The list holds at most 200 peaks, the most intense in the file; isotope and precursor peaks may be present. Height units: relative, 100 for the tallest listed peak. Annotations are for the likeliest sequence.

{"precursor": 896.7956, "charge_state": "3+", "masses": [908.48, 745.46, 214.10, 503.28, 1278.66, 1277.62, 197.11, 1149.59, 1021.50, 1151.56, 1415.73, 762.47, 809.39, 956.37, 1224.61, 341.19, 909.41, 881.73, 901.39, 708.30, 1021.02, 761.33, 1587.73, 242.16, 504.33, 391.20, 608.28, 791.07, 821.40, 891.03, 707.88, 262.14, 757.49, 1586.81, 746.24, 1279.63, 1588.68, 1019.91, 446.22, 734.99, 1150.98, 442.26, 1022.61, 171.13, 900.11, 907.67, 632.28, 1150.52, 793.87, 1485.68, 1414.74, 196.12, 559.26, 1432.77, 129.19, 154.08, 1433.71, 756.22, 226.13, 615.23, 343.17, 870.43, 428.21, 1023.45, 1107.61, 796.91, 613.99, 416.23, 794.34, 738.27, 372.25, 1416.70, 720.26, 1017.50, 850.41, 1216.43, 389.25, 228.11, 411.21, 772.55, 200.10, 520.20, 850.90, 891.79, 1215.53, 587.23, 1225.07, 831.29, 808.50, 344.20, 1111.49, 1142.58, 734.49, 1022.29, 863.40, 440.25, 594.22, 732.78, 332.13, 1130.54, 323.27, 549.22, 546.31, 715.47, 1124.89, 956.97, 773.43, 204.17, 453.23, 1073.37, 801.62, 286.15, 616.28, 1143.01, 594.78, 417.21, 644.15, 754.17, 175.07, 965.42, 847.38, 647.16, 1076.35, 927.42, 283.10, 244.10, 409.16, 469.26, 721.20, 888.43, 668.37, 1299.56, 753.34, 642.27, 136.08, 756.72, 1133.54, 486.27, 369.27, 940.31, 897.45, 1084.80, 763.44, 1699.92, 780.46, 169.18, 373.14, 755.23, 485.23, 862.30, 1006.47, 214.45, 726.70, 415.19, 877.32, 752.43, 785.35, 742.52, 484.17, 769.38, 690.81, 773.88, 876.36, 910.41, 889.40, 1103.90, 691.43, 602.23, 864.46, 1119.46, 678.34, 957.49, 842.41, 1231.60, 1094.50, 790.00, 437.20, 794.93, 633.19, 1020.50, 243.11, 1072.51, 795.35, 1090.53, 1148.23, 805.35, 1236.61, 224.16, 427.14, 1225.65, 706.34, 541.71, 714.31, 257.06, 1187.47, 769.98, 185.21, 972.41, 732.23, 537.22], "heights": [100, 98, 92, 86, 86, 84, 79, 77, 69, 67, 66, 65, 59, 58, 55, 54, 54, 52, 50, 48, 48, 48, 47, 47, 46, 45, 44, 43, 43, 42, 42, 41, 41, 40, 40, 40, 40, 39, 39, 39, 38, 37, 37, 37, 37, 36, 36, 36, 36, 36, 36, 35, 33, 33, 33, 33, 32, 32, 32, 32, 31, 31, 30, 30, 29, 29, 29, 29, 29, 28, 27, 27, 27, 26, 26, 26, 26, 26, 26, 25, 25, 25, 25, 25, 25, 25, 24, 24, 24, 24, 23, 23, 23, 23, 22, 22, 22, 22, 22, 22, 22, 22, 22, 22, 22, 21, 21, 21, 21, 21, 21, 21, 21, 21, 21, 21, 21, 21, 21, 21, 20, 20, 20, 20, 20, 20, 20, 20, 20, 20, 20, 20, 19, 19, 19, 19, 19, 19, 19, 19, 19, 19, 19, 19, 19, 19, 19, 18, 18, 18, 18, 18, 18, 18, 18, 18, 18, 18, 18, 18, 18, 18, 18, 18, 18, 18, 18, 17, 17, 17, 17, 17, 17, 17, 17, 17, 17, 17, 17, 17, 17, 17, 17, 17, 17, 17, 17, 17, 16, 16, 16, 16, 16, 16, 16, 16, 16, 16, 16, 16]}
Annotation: Y immonium at 136.08 | y1 at 175.07 | a2 at 214.10 | b2-H2O at 224.16 | b2 at 242.16 | b3 at 389.25 | y3 at 416.23 | b4-H2O or y4-H2O at 485.23 | b4-NH3 or y4-NH3 at 486.27 | y4 or b4 at 503.28 | y5 or b5 at 632.28 | b12(2+) at 706.34 | y11(2+) at 708.30 | y6 at 745.46 | y13(2+) at 793.87 | y14(2+) at 850.41 | b7-H2O at 870.43 | b7 at 888.43 | y15(2+) at 901.39 | y7 at 908.48 | y7 iso1 at 909.41 | b8-NH3 or b16(2+) at 972.41 | y8 at 1021.50 | y9 at 1149.59 | y9 iso1 at 1150.52 | y19(2+) at 1150.98 | y20(2+) at 1224.61 | y10 at 1277.62 | y11 at 1414.74 | y12 at 1485.68 | y13 at 1586.81 | y13 iso1 at 1587.73 | y14 at 1699.92
Rank 1: QIFNEQQTITAHQQLYLESQLR (prob. 99%)
Modifications: none
Mass error: -0.7 ppm
Bonds covered: 14 of 21
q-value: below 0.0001
Protein's organism: Trichodesmium erythraeum
Order not fixed by the main ion series: Q1-I2, N4-Q7, L17-S19, Q20-L21

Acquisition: Material from Trichodesmium erythraeum IMS101 was analysed. Trichodesmium erythraeum IMS101 was grown under replete, iron-limited, phosphorus-limited and Fe/P co-limited conditions. Cell lines had been selected under 380 or 750 ppm CO2 for about 7 years. The study compares label-free proteomes across nutrient and CO2 treatments with three biological replicates each. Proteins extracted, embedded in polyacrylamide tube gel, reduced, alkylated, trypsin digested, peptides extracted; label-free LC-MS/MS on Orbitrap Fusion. Sample conditions: strain: IMS101. Digestion enzyme: trypsin. Measured on Orbitrap Fusion. Fragment tolerance: 0.5 m/z.